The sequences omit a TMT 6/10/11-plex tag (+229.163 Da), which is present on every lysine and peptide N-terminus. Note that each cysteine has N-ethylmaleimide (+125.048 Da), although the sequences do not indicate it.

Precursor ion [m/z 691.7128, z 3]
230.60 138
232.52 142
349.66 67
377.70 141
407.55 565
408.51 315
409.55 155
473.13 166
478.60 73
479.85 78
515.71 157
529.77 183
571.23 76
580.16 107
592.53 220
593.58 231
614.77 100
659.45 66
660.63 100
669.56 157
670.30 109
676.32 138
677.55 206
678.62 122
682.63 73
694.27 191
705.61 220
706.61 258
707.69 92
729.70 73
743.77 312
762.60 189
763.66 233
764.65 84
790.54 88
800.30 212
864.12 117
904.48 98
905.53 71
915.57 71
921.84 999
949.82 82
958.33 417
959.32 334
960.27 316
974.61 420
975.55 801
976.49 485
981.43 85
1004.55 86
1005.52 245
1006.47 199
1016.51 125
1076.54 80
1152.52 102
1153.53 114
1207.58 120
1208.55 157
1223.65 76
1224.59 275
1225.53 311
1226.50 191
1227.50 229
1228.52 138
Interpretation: KEGGGGITCVLQDGR
Certainty: secure, 99%
Modifications: only the fixed ones
Chemical formula: C82[13C]8H151N23[15N]2O28S
Cleavages seen: 6 of 14
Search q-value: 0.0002
Organism: Mus musculus
Precursor neutral mass: 2072.117 Da
Order not fixed by the main ion series: K1-I7, V10-L11, G14-R15
Marked peaks: 529.77 [b(7)++]; 580.16 [b(8)++]; 670.30 [y(6)-NH3+ or y(13)-H2O++]; 694.27 [b(9)++]; 743.77 [y(14)++ or b(10)++]; 800.30 [b(11)++]; 864.12 [b(12)++]; 915.57 [y(7)+]; 921.84 [b(13)++]; 1016.51 [y(8)+]

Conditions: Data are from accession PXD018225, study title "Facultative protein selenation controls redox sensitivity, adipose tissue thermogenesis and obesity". The sample was taken from Mus musculus. Proteins were proteolysed with trypsin. Run on LTQ Orbitrap Velos, fragmented with CID. Low-resolution MS/MS; allow 0.5 m/z on fragment masses.